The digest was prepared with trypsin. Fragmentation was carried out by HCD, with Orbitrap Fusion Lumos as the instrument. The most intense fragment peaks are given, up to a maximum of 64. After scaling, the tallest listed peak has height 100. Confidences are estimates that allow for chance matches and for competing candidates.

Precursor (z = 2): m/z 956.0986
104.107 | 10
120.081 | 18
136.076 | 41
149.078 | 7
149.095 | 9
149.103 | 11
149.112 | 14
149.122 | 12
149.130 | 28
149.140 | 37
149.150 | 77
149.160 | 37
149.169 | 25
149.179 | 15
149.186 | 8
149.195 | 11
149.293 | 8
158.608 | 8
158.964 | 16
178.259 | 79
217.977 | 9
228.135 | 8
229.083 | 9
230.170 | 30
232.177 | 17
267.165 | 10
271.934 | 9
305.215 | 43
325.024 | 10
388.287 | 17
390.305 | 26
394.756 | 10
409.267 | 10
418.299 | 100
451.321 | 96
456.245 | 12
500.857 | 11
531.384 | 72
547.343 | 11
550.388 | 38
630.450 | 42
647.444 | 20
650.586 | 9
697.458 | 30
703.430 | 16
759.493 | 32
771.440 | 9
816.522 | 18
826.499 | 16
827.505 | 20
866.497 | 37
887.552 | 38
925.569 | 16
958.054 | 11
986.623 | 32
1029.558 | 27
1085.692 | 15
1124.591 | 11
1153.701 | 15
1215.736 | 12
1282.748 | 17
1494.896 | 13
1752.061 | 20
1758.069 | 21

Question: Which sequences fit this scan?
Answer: [TMTpro]-LIVEGAVVEFVK[TMTpro] (secure)

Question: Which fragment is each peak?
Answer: b1 at 418.30; y1 at 451.32; b2 at 531.38; cleaved tag at 305.22; b3 at 630.45; y2 at 550.39; b6 at 887.55; b4 at 759.49; b7 at 986.62; y3 at 697.46; a1 at 390.31; imm(F) at 120.08; b5 at 816.52; y4 at 826.50; y5 at 925.57; b8 at 1085.69; int(GAV) at 228.14

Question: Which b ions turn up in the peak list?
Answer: b1, b2, b3, b4, b5, b6, b7 and b8.

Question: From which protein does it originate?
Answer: Titin (Ttn, A2ASS6), residues 2266 to 2277.